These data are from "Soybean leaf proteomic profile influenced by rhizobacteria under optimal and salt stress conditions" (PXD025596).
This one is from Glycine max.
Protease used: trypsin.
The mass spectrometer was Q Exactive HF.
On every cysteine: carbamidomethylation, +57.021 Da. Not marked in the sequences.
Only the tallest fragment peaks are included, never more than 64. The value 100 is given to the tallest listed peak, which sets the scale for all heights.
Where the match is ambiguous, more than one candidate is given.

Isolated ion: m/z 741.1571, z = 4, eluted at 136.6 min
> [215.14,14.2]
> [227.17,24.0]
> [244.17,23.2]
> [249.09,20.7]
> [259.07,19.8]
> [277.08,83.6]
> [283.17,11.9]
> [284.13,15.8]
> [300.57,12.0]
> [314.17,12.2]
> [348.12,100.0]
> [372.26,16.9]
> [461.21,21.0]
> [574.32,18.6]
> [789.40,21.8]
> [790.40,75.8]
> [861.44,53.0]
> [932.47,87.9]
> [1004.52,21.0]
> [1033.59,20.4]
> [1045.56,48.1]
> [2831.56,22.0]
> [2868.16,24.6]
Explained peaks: {"LL internal": 227.17, "y2": 244.17, "a2": 249.09, "b2-H2O": 259.07, "b2": 277.08, "b3-CH4SO": 284.13, "EAL internal": 314.17, "b3": 348.12, "y3": 372.26, "b4": 461.21, "y5": 574.32, "b14++": 789.40, "y7": 790.40, "y8": 861.44, "y9": 932.47, "y10": 1045.56}
Rank 1: M(ox)EALLSQNIHPVDILLLLAASESDKPK
Reliability: 90%
Modifications: oxidation on M1
Calculated monoisotopic mass: 2960.5893 Da
Precursor mass error: +3.4 ppm
Explained intensity: 84%
Bond coverage: 11 of 26
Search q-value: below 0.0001
Source protein: Protein LHCP TRANSLOCATION DEFECT (LOC100499940, C6SYF4)
Protein's organism: Glycine max
Measured neutral mass: 2960.599 Da